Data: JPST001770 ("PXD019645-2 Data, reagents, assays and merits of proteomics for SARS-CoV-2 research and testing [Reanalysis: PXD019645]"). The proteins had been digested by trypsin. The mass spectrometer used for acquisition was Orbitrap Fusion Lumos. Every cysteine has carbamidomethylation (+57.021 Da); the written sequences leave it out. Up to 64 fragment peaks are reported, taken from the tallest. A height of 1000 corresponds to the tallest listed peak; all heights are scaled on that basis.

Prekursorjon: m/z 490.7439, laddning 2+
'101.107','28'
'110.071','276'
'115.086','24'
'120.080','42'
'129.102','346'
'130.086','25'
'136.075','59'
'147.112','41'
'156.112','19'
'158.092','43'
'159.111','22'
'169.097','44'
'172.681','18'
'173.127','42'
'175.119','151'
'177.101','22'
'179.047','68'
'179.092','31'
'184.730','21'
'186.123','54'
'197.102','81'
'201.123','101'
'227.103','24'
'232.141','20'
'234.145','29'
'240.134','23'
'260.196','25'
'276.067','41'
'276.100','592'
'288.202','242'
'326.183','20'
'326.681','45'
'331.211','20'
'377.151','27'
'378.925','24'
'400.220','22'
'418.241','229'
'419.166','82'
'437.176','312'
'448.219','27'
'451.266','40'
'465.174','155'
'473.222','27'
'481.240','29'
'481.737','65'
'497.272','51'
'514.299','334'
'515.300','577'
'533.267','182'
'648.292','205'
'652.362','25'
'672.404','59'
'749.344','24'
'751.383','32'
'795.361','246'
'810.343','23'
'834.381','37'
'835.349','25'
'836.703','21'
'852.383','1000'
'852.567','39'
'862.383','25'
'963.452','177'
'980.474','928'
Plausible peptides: {"KGFDDSVGR": "99%"}
Mods: none | Chemical formula: C41H65N13O15 | Calculated monoisotopic mass: 979.4723 Da | Precursor mass error: +1.0 ppm | Matched intensity: 44% | Backbone bonds with an ion: 8 of 8 | Neutral mass: 979.473 Da | Order not shown by the fragments: none
Ion assignments: {"a1": 101.107, "imm F": 120.080, "y1-NH3": 158.092, "b2-NH3": 169.097, "y1": 175.119, "b2": 186.123, "y2": 232.141, "y3": 331.211, "y4": 418.241, "b4": 448.219, "p-H2O 2+": 481.737, "y5": 533.267, "y6": 648.292, "b7": 749.344, "y7": 795.361, "y8-H2O": 834.381, "y8-NH3": 835.349, "y8": 852.383, "p": 980.474}